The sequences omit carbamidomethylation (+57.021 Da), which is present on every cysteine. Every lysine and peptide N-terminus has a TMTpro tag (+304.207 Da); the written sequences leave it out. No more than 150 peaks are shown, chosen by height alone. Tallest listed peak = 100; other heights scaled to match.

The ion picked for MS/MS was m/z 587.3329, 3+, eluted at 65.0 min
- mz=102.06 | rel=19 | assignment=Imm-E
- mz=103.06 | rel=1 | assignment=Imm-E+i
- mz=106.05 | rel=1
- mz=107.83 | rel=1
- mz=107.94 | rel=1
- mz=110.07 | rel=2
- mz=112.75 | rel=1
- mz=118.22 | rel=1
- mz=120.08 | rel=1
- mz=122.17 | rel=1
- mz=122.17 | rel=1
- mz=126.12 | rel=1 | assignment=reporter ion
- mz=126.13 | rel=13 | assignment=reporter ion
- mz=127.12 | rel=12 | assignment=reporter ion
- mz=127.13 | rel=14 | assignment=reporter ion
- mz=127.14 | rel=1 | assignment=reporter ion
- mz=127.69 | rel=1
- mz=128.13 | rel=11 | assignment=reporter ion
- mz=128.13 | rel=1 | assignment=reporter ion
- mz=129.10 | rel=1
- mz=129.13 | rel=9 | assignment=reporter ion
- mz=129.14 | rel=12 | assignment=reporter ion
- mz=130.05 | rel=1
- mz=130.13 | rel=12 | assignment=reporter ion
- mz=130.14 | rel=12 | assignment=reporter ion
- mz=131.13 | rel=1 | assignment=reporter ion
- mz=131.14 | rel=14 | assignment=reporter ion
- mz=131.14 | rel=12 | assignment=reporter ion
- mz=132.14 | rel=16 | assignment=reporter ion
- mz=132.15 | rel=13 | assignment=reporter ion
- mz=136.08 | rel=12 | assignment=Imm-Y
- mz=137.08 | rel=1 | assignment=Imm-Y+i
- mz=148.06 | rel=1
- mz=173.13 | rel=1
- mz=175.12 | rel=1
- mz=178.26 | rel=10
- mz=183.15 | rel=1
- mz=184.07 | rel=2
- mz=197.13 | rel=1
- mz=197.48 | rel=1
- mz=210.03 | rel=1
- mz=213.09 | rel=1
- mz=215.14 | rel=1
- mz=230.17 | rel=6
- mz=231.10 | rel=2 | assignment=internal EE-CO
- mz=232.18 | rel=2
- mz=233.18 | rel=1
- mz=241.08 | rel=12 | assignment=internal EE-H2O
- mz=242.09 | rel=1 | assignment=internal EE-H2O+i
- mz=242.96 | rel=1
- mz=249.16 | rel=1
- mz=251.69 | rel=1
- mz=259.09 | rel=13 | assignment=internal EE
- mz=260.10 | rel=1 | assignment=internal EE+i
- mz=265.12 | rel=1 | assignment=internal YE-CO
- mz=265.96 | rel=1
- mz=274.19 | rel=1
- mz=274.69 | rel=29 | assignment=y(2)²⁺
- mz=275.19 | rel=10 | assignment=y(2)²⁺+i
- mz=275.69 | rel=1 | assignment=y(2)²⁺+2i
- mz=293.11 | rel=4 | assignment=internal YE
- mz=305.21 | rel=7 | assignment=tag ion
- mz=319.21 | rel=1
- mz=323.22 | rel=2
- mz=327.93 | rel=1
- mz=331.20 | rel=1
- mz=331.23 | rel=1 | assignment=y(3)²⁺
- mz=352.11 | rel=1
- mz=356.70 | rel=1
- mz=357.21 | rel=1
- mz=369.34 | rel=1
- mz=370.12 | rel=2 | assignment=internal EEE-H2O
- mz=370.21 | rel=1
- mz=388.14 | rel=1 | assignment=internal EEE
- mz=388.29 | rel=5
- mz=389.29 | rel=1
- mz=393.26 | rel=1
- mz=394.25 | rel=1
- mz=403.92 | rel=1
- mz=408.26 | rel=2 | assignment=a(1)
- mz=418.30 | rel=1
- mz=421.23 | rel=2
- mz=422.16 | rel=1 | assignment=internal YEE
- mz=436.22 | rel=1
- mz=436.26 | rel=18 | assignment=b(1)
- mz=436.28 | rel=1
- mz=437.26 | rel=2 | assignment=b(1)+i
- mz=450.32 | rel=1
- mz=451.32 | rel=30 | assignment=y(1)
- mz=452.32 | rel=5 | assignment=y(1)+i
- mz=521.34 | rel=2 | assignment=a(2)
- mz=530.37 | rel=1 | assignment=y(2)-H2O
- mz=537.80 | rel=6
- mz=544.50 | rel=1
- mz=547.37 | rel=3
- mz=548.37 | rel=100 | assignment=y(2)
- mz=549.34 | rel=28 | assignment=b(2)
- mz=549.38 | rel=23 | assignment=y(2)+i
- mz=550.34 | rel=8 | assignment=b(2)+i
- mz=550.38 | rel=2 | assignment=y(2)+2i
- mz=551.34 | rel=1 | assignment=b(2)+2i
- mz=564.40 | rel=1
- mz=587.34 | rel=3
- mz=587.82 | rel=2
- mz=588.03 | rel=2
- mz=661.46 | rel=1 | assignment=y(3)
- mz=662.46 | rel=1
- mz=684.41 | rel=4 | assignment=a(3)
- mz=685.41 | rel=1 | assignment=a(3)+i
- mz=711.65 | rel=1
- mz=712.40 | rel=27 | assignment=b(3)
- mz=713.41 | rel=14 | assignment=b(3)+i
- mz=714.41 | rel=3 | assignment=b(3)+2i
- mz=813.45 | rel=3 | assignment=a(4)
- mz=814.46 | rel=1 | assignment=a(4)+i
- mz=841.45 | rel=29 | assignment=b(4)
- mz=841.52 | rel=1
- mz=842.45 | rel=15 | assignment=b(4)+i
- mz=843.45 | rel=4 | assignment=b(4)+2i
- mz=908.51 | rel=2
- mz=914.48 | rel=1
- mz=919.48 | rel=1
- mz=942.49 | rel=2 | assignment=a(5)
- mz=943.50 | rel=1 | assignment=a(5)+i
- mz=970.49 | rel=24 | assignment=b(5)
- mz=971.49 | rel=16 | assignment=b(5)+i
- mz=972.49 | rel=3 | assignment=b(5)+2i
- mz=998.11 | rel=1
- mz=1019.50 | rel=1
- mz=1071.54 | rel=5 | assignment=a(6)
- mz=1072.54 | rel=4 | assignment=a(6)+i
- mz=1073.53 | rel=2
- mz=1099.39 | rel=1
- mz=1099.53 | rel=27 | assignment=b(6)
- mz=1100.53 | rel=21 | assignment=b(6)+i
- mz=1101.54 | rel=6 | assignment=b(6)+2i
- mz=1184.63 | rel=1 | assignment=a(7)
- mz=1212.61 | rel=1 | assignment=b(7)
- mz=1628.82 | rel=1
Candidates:
  MLYEEEIPK (firm, 99%)
Molecular formula: C68[13C]14H132N12[15N]4O23S | Cleavages seen: 8 of 8 | Precursor neutral mass: 1758.977 Da | Stretches of unproven order: none

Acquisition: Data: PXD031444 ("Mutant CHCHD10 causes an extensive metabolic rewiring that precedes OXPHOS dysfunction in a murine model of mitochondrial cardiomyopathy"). Source species: Mus musculus. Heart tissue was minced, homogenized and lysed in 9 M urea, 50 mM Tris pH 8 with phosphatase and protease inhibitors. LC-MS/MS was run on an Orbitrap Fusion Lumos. The sample: material: heart. For digestion, trypsin was used. The fragmentation method was HCD, and the measurements were made on Orbitrap Fusion Lumos.